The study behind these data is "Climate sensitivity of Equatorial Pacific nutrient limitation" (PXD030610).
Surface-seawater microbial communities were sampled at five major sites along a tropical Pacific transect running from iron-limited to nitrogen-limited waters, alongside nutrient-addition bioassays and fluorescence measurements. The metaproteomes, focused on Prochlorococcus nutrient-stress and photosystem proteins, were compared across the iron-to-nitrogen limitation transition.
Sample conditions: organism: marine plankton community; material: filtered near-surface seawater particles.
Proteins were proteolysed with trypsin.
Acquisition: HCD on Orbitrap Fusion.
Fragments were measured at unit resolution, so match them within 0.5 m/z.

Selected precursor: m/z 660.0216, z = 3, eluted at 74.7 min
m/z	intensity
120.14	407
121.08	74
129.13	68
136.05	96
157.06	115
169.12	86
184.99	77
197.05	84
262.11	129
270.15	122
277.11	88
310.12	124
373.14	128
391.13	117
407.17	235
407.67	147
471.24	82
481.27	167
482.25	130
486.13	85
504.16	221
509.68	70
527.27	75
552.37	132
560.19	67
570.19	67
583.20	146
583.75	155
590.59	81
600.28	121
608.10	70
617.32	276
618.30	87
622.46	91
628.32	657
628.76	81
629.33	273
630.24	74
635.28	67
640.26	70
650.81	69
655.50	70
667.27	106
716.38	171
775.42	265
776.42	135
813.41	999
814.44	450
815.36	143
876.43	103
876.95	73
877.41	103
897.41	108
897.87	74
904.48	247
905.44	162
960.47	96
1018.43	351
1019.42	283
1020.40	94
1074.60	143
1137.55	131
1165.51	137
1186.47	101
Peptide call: RIPNFFENFPVILEDK (prob. 0.99)
Mods: none; Elemental formula: C94H140N22O25; Bonds covered: 12 of 15; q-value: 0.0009; Precursor neutral mass: 1977.043 Da; Order not fixed by the main ion series: R1-I2, P3-N4, D15-K16
Fragment matches:
262.11	y2
391.13	y3
504.16	y4
617.32	y5
716.38	y6
813.41	y7
407.17	y7++
960.47	y8
1074.60	y9
270.15	b2
136.05	b2++
481.27	b4
628.32	b5
775.42	b6
904.48	b7
1018.43	b8
509.68	b8++
1165.51	b9
583.75	b9++
373.14	y3-H2O
876.43	a7
600.28	y5-NH3 or a5
120.14	immonium F
618.30	y5 M+1
776.42	b6 M+1
814.44	y7 M+1
905.44	b7 M+1
1019.42	b8 M+1